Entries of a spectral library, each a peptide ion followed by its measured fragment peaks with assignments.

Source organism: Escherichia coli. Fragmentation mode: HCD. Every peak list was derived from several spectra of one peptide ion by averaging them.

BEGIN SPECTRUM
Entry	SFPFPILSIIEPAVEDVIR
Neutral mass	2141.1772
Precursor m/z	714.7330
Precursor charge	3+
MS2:
159.093 7, 169.098 14 [int PA]
169.135 4, 175.120 13 [y1]
183.151 12 [int PI-CO], 199.182 4
207.114 43 [a2], 211.146 13 [int PI]
215.141 12 [int IE-CO], 216.116 7
217.136 14, 229.120 5 [int VE]
229.156 12, 233.130 3
235.109 11 [b2], 243.135 7 [int IE]
244.109 21, 261.125 4
263.141 5, 324.230 11 [int PIL]
332.163 4 [b3], 342.184 6 [int PFP]
360.194 3, 371.158 7
375.734 4, 383.231 5
387.275 10 [y3], 393.253 9
411.264 6 [int PILS], 449.756 30 [y8++]
455.270 12 [int PFPI], 481.243 5
502.303 11 [y4], 506.337 5
530.777 4, 568.355 10 [int PFPIL]
583.323 4, 631.345 20 [y5]
637.366 11, 650.366 8
655.388 11 [int PFPILS], 656.288 4
730.414 22 [y6], 750.462 13
768.472 8, 801.453 17 [y7]
813.432 11, 819.920 9
871.479 5 [b8-H2O], 881.539 3
898.505 100 [y8], 926.482 4
960.500 7, 961.486 8
1009.538 6 [y9-H2O], 1027.548 22 [y9]
1060.550 7, 1061.552 10
1132.590 8, 1140.632 16 [y10]
1230.657 8, 1288.680 5
1340.754 6 [y12], 1417.719 4
END SPECTRUM
Reliability: confident, 99%

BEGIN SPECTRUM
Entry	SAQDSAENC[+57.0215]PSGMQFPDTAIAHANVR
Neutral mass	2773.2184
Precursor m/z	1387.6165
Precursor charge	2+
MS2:
274.188 7 [y2], 384.150 5 [b4-H2O]
388.230 18 [y3], 459.268 41 [y4]
501.213 6 [int PSGMQ], 542.219 8 [b6-H2O]
560.231 7 [b6], 596.327 47 [y5]
667.364 57 [y6], 689.274 9 [b7]
780.448 20 [y7], 786.298 5 [b8-NH3]
803.315 8 [b8], 851.487 15 [y8]
860.360 4, 906.451 9 [y17++]
946.326 7 [b9-NH3], 952.534 55 [y9]
963.344 23 [b9], 986.963 5
1043.985 8, 1067.558 6 [y10]
1108.519 7, 1164.613 100 [y11]
1187.545 15, 1311.683 36 [y12]
1370.607 7, 1378.628 13
1422.719 10 [y13-NH3], 1439.745 16 [y13]
1570.787 7 [y14], 1571.786 8 [y14 M+1]
1627.801 13 [y15], 1794.868 5 [y17-NH3]
1811.894 45 [y17], 1971.912 10 [y18]
2086.972 7
END SPECTRUM
Reliability: confident, 99%